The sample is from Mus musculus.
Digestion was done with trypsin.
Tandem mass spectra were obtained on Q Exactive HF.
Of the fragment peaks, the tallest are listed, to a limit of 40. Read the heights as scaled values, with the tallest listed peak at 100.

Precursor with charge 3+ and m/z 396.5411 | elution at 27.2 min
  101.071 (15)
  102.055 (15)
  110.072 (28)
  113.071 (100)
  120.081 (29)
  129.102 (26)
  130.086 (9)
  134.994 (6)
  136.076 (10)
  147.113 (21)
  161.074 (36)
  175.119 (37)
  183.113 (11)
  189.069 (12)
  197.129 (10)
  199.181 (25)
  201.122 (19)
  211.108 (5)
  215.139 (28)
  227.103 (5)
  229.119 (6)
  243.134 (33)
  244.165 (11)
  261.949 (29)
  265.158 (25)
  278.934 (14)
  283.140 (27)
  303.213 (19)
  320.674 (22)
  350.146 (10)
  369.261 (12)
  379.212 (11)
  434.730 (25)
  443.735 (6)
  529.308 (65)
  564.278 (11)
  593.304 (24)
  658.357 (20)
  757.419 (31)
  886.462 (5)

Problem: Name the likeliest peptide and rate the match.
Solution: GMIEVEPEKR (99%)

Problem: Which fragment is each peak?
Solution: 529.308 = y4, 175.119 = y1, 161.074 = a2, 757.419 = y6, 434.730 = y7-H2O²⁺, 265.158 = y4²⁺, 320.674 = y5-H2O²⁺, 658.357 = y5, 303.213 = y2, 102.055 = immonium E, 189.069 = b2, 379.212 = y6²⁺, 443.735 = y7²⁺, 886.462 = y7

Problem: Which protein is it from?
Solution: Serine/threonine-protein kinase BRSK1 (Brsk1, Q5RJI5), residues 264 to 273.

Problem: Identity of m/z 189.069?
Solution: m/z: 189.069 | Ion: b2 | Description: the first 2 residues (GM), charge 1+